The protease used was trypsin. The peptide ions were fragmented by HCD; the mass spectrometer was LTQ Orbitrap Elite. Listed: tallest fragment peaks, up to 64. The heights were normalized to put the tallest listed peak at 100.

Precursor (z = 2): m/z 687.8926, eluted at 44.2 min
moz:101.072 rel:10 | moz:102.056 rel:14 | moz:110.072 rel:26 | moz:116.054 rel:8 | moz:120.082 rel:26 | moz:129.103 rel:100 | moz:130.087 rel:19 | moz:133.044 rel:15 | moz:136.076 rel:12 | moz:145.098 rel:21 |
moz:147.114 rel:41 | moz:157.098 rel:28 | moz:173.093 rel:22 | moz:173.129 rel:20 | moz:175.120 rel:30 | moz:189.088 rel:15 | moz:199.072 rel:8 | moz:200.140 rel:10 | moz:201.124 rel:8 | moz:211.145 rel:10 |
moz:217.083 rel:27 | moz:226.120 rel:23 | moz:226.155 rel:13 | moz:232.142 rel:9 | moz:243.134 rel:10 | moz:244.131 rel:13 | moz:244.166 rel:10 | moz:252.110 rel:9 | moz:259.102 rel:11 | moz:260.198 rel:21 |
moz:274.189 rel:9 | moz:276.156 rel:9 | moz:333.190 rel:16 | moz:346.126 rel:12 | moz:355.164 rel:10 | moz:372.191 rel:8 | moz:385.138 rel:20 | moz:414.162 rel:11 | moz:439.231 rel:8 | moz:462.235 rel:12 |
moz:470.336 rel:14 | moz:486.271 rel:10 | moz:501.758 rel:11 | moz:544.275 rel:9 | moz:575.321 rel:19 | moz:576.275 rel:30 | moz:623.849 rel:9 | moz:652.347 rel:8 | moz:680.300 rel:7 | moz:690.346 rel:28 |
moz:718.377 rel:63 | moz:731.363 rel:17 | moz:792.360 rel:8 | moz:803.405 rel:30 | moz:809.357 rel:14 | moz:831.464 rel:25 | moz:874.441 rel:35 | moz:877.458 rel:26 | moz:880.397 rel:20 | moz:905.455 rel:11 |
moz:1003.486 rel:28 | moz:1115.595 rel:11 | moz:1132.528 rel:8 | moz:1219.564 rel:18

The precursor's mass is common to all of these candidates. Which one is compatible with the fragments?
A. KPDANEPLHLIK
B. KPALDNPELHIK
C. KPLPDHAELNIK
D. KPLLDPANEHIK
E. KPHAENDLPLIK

The answer is E, KPHAENDLPLIK. Matched b and y ion counts: 7 for A, 6 for B, 6 for C, 7 for D and 9 for E.

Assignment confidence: confident
Identified fragments: 147.114 -> y(1), 260.198 -> y(2), 470.336 -> y(4), 575.321 -> y(10)²⁺, 623.849 -> y(11)²⁺, 226.155 -> b(2), 905.455 -> b(8), 501.758 -> b(9)²⁺, 1115.595 -> b(10), 129.103 -> y(1)-H2O, 130.087 -> y(1)-NH3, 877.458 -> a(8), 102.056 -> Imm-E, 110.072 -> Imm-H
Another precursor seems to contribute: GVSEEANLNETGR, 2+, precursor 688.33. Ions: 157.098 -> b(2), 175.120 -> y(1), 232.142 -> y(2), 244.131 -> b(3), 333.190 -> y(3), 462.235 -> y(4), 576.275 -> y(5), 803.405 -> y(7), 874.441 -> y(8), 1003.486 -> y(9), 1132.528 -> y(10), 1219.564 -> y(11)